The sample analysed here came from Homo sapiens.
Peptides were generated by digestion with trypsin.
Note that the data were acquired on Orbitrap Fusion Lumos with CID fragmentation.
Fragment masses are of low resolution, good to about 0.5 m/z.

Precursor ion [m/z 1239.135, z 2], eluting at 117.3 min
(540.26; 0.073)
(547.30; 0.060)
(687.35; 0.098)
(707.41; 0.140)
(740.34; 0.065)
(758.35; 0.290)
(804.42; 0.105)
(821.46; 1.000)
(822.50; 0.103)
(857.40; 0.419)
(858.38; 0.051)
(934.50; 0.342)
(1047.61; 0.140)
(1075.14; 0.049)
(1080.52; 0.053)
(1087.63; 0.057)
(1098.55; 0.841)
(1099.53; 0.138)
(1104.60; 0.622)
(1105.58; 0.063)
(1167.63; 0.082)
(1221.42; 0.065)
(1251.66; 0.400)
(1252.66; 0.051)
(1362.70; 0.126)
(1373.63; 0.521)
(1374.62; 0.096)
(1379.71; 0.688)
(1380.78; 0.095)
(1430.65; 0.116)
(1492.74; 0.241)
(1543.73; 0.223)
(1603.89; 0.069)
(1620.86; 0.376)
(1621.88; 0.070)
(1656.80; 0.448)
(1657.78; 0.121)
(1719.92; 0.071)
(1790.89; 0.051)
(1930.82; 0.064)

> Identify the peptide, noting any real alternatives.
[Acetyl]-TANGTAEAVQIQFGLINC[Carbamidomethyl]GNK[TMT6plex]
Probability: 99%

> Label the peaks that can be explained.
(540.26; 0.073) b(6)-H2O
(547.30; 0.060) y(3)
(687.35; 0.098) b(7)
(707.41; 0.140) y(4)
(740.34; 0.065) b(8)-H2O
(758.35; 0.290) b(8)
(804.42; 0.105) y(5)-NH3
(821.46; 1.000) y(5)
(822.50; 0.103) y(5) isotope
(857.40; 0.419) b(9)
(858.38; 0.051) b(9) isotope
(934.50; 0.342) y(6)
(1047.61; 0.140) y(7)
(1075.14; 0.049) y(18)²⁺
(1080.52; 0.053) b(11)-H2O
(1087.63; 0.057) y(8)-NH3
(1098.55; 0.841) b(11)
(1099.53; 0.138) b(11) isotope
(1104.60; 0.622) y(8)
(1105.58; 0.063) y(8) isotope
(1167.63; 0.082) y(20)²⁺
(1221.42; 0.065) ?
(1251.66; 0.400) y(9)
(1252.66; 0.051) y(9) isotope
(1362.70; 0.126) y(10)-NH3
(1373.63; 0.521) b(13)
(1374.62; 0.096) b(13) isotope
(1379.71; 0.688) y(10)
(1380.78; 0.095) y(10) isotope
(1430.65; 0.116) b(14)
(1492.74; 0.241) y(11)
(1543.73; 0.223) b(15)
(1603.89; 0.069) y(12)-NH3
(1620.86; 0.376) y(12)
(1621.88; 0.070) y(12) isotope
(1656.80; 0.448) b(16)
(1657.78; 0.121) b(16) isotope
(1719.92; 0.071) y(13)
(1790.89; 0.051) y(14)
(1930.82; 0.064) b(18)

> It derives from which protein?
Fascin (FSCN1, Q16658), residues 2 to 22.

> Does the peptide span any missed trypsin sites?
Missed cleavages: none.

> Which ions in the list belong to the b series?
b7, b8, b9, b11, b13, b14, b15, b16 and b18.

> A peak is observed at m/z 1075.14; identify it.
You are looking at y(18)²⁺ at m/z 1075.14, which corresponds to the last 18 residues (GTAEAVQIQFGLINCGNK), charge 2+.